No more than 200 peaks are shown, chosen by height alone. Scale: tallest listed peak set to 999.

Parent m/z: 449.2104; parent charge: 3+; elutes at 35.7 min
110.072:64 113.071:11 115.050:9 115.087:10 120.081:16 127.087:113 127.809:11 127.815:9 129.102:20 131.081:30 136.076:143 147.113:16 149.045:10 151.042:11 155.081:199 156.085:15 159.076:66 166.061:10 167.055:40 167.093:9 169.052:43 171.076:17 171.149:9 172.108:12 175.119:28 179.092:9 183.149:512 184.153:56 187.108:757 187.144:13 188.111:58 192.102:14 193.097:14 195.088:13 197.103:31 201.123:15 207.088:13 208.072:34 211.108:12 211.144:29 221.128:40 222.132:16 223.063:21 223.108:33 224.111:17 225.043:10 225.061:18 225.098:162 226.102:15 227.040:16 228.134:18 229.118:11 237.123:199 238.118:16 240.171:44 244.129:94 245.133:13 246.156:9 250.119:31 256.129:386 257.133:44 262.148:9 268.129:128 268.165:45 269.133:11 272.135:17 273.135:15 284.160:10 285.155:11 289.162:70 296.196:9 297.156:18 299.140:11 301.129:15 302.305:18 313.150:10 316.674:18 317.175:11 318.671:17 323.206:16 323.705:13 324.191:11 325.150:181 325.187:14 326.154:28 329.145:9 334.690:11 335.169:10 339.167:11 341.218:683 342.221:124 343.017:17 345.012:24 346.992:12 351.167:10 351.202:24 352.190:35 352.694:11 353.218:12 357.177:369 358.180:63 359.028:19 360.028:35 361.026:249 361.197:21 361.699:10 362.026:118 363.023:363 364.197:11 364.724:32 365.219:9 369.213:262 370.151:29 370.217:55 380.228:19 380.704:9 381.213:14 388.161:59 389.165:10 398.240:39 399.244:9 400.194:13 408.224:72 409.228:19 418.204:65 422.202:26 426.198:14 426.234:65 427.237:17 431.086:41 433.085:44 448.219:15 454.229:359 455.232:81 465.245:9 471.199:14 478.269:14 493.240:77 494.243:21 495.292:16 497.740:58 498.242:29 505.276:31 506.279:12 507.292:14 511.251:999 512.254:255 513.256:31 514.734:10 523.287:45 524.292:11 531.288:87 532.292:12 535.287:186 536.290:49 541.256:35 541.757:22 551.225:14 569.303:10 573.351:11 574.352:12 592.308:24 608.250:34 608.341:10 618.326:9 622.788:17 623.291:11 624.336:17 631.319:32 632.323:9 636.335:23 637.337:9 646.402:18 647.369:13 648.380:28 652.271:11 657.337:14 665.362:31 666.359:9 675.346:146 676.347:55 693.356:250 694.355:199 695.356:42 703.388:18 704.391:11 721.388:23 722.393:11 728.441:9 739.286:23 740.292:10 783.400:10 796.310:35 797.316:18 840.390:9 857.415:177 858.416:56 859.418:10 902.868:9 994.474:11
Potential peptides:
- TYSHYYLENR (confidence 0.90)
Molecular formula: C61H84N16O19; Error: -0.4 ppm; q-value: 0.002
Fragment matches:
m/z 110.072: imm. H
m/z 136.076: imm. Y
m/z 175.119: y(1)
m/z 237.123: a(2)
m/z 272.135: y(2)-NH3
m/z 289.162: y(2)
m/z 339.167: y(5)-NH3++
m/z 400.194: y(3)-H2O
m/z 418.204: y(3)
m/z 471.199: b(4)-H2O
m/z 497.740: y(7)++
m/z 498.242: y(7)++ M+1
m/z 531.288: y(4)
m/z 532.292: y(4) M+1
m/z 541.256: y(8)++
m/z 541.757: y(8)++ M+1
m/z 622.788: y(9)++
m/z 623.291: y(9)++ M+1
m/z 652.271: b(5)
m/z 840.390: y(6)-NH3
m/z 857.415: y(6)
m/z 858.416: y(6) M+1
m/z 859.418: y(6) M+2
m/z 994.474: y(7)
Probably mixed in: LDVHDLGK [z=2] - y(1) 147.113, b(2) 229.118, b(4) 465.245, y(5) 569.303, b(6) 693.356, y(7) 783.400

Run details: The analysed material came from Phaffia rhodozyma. The peptides result from digestion with trypsin. Acquisition: HCD on Q Exactive HF-X.